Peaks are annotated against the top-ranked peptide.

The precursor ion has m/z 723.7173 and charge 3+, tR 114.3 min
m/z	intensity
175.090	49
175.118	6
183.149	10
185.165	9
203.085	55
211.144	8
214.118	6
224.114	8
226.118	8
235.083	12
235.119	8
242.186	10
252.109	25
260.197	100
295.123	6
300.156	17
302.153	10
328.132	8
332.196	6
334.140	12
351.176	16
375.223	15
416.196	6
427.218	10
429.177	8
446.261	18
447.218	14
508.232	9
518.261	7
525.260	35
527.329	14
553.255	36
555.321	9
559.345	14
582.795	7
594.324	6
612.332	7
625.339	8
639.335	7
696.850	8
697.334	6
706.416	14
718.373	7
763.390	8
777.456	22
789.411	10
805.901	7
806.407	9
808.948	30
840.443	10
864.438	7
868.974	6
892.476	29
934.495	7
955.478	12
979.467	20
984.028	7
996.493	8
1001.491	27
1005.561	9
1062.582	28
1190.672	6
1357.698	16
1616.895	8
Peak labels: y2 +IK (260.20) | y3 +D (375.22) | y4 +A (446.26) | y5 +L (559.35) | y6 +F (706.42) | y7 +A (777.46) | y8 +D (892.48) | y9 +L (1005.56) | y10 +G (1062.58) | y11 +K (1190.67) | y15 (1616.90) | y15²⁺ (808.95) | y17²⁺ +NH (934.50) | y18²⁺ +V (984.03) | b2 +AM (203.09) | b3 +V (302.15) | b4 +N (416.20) | b5 +H (553.26) | b7 +PL (763.39) | b8 +T (864.44) | b9 +D (979.47) | b11²⁺ +KG (582.80) | b12²⁺ +L (639.34) | b13²⁺ +D (696.85) | b15²⁺ +AF (805.90) | b18²⁺ +LAD (955.48) | y2-H2O (242.19) | a2 (175.09) | a5 (525.26) | int(PL-CO) (183.15) | int(PL) (211.14) | int(VN) (214.12) | int(NH-CO) (224.11) | int(HP) (235.12) | int(NH) (252.11) | int(LDA) (300.16) | int(AFL) (332.20) | int(DAF) (334.14) | int(VNH) (351.18) | int(PLTD) (427.22) | int(PLTDKG) (612.33) | b15²⁺ iso1 (806.41)
ID: AMVNHPLTDKGLDAFLADIK
Confidence in the match: secure, 99%
Next best: nothing close
Chemical formula: C97H157N25O29S | Matched intensity: 77% | Bonds covered: 16 of 19 | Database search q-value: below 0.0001 | Organism: Ruegeria pomeroyi | Residues whose order the peaks leave open: A1-M2, P6-L7, I19-K20

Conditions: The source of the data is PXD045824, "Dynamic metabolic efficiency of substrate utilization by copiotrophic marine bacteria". The study covers Alteromonas macleodii and Ruegeria pomeroyi DSS-3. Experimental condition: strain: DSS-3; material: cells; medium: glucose + acetate. Digestion of the proteins employed trypsin. The measurements were made on Orbitrap Fusion.